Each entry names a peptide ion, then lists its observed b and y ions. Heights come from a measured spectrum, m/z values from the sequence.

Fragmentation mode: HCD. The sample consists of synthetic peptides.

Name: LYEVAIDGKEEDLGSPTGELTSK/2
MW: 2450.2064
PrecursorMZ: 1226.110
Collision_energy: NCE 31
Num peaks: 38
147.113 90 y1
234.145 250 y2
277.155 639 b2
335.193 350 y3
406.197 909 b3
448.277 360 y4
505.266 320 b4
576.303 669 b5
577.319 190 y5
634.341 340 y6
689.387 220 b6
735.388 120 y7
795.896 60 y15++
804.414 100 b7
824.407 220 y16++
832.441 999 y8
919.473 240 y9
938.463 180 y18++
973.981 340 y19++
976.495 569 y10
1023.516 230 y20++
1088.037 270 y21++
1089.579 619 y11
1118.573 150 b10
1169.568 130 y22++
1204.606 340 y12
1247.615 150 b11
1333.648 220 y13
1362.642 280 b12
1462.691 260 y14
1475.726 110 b13
1532.748 110 b14
1590.786 120 y15
1619.780 120 b15
1647.807 490 y16
1762.834 519 y17
1875.918 190 y18
1946.955 140 y19

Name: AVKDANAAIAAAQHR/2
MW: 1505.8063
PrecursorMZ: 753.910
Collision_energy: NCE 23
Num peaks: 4
653.348 666 y6
668.858 999 y13++
766.432 333 y7
837.469 333 y8

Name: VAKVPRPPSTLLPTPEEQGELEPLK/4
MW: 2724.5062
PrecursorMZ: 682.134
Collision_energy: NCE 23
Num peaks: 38
147.113 50 y1
171.113 40 b2
260.197 10 y2
299.208 30 b3
357.250 240 y3
398.276 90 b4
452.950 20 b13+++
457.253 60 y8++
486.292 90 y4
486.633 30 b14+++
521.774 40 y9++
561.998 20 b16+++
573.853 90 b11++
599.376 120 y5
605.012 50 b17+++
630.395 649 b12++
634.822 629 y11++
647.698 10 b18+++
666.705 90 b19+++
678.922 50 b13++
709.720 40 b20+++
728.419 70 y6
729.446 999 b14++
733.872 20 y13++
747.414 10 b21+++
785.440 440 y7
790.414 20 y14++
842.493 190 b16++
897.480 20 y16++
907.015 100 b17++
913.499 130 y8
971.044 20 b18++
1042.542 110 y9
1064.076 40 b20++
1146.699 20 b11
1171.584 40 y10
1259.783 50 b12
1268.637 80 y11

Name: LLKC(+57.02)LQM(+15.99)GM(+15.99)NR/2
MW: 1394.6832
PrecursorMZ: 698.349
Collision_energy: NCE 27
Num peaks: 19
175.119 50 y1
227.175 100 b2
289.162 40 y2
355.270 70 b3
436.197 20 y3
493.219 140 y4
515.301 200 b4
521.217 30 y8++
585.265 999 y9++
628.385 120 b5
640.254 120 y5
641.807 240 y10++
756.444 60 b6
768.313 200 y6
881.397 200 y7
903.479 30 b7
1041.427 480 y8
1169.522 140 y9
1221.579 10 b10

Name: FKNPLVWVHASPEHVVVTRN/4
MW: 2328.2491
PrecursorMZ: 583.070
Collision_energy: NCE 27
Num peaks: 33
133.061 139 y1
276.171 472 b2
289.162 55 y2
390.214 305 b3
412.741 83 y7++
449.237 166 y12+++
482.260 28 y13+++
489.278 194 y4
525.788 111 y9++
544.286 55 y14+++
548.288 278 b14+++
561.316 55 b9++
569.304 111 y10++
577.309 166 y15+++
581.311 166 b15+++
588.346 527 y5
604.823 139 y11++
614.333 83 b16+++
615.004 83 y16+++
647.356 999 y17+++
673.352 361 y12++
685.369 833 y18+++
687.415 166 y6
699.419 55 b6
722.886 111 y13++
728.068 55 y19+++
753.399 222 b13++
815.926 278 y14++
821.928 111 b14++
865.460 194 y15++
885.498 28 b7
922.002 55 y16++
1050.569 28 y9